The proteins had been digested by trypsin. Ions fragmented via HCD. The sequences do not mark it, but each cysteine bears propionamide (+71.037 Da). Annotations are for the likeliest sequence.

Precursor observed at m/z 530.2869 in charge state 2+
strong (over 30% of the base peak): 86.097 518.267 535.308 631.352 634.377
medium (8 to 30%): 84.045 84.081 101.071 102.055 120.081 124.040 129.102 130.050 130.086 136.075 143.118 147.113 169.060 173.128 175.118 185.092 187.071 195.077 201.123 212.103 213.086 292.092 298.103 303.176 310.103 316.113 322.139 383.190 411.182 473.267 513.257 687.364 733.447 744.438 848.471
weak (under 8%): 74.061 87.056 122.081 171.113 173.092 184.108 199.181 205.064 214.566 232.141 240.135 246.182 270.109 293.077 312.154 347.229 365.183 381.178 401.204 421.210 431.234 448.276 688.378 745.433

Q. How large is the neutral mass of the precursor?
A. In daltons, 1058.559, from (m/z − 1.00728) × 2.

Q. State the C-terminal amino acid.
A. That is lysine (K).

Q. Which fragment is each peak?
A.
mz,ion
74.061,Imm-T
84.081,Imm-K-NH3
87.056,a1
129.102,y1-H2O
130.086,y1-NH3
147.113,y1
184.108,a2
195.077,b2-NH3
212.103,b2
246.182,y2
310.103,b3-NH3
312.154,int. PDV
347.229,y3
401.204,int. DVVS
448.276,y4
473.267,y9 2+
535.308,y5
634.377,y6
733.447,y7
848.471,y8

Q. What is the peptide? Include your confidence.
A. NPDVVSTTVK
Estimated confidence: confident, 99%
Likely co-fragmented peptide: EGEIISQAGR, charge 2, m/z 530.27; its peaks: y1 175.118, b2 187.071, y2 232.141, y3 303.176, b3 316.113, y4 431.234, y5 518.267, y6 631.352, y7 744.438